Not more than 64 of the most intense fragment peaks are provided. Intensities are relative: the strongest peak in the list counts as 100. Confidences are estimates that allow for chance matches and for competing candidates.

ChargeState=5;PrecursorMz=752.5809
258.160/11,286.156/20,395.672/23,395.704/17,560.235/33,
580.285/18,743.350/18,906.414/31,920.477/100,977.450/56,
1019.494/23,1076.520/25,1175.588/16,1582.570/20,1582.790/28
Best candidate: (cam)-INSAHYYAVVWVNGIHVVEHEGGHLPFEADITK [long shot]; alternatively INSAH(cam)YYAVVWVNGIHVVEHEGGHLPFEADITK [long shot]
Ion assignments under the best match:
y8: 920.48
b5: 580.29
b6 +Y: 743.35
b7 +Y: 906.41
b8 +A: 977.45
b9 +V: 1076.52
b10 +V: 1175.59
int VW-CO: 258.16
int VW: 286.16
int PFEAD: 560.24

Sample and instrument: This sample is of Rattus norvegicus origin. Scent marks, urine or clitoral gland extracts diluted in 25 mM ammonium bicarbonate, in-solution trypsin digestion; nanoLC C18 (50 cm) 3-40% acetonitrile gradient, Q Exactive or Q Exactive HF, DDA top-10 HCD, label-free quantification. Conditions of this sample: method: nanoLC-MS/MS, data-dependent acquisition, label-free. Digested with trypsin.